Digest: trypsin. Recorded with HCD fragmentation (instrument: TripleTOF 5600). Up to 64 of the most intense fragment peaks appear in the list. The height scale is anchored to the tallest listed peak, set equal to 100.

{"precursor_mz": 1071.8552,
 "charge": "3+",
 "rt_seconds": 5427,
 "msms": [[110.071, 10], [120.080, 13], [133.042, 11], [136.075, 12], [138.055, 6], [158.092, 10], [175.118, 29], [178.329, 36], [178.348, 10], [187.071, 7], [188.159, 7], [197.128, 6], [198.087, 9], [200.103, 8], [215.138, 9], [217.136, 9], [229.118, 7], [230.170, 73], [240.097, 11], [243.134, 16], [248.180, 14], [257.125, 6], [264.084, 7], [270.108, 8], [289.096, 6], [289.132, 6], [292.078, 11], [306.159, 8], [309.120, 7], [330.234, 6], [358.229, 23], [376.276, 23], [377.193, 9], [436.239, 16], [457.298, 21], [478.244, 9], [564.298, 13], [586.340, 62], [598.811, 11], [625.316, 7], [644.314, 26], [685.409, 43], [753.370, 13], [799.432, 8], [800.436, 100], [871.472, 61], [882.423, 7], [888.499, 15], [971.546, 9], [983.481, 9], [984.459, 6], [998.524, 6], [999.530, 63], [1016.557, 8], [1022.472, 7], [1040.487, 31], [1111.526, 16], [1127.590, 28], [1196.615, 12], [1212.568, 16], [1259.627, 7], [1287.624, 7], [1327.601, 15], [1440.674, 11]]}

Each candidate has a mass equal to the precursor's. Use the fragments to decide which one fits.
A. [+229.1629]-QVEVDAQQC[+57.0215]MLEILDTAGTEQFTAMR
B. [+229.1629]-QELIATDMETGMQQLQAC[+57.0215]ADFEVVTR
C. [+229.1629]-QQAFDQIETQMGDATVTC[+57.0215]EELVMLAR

Final answer: A, [+229.1629]-QVEVDAQQC[+57.0215]MLEILDTAGTEQFTAMR.

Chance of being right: 99%
Ions assigned:
175.118 y(1)+
306.159 y(2)+
377.193 y(3)+
478.244 y(4)+
625.316 y(5)+
753.370 y(6)+
882.423 y(7)+
1040.487 y(9)+
1111.526 y(10)+
1212.568 y(11)+
1327.601 y(12)+
1440.674 y(13)+
358.229 b(1)+
457.298 b(2)+
586.340 b(3)+
685.409 b(4)+
800.436 b(5)+
871.472 b(6)+
999.530 b(7)+
1127.590 b(8)+
1287.624 b(9)+
158.092 y(1)-NH3+
289.132 y(2)-NH3+
1022.472 y(9)-H2O+
330.234 a(1)+
1259.627 a(9)+
187.071 DA internal
200.103 AQ internal
215.138 LE-CO internal
229.118 VE internal
243.134 LE internal
257.125 QQ internal
264.084 C[+57.0215]M-CO internal
289.096 QC[+57.0215] internal
292.078 C[+57.0215]M internal
120.080 immonium F
133.042 immonium C(cam)
230.170 intact tag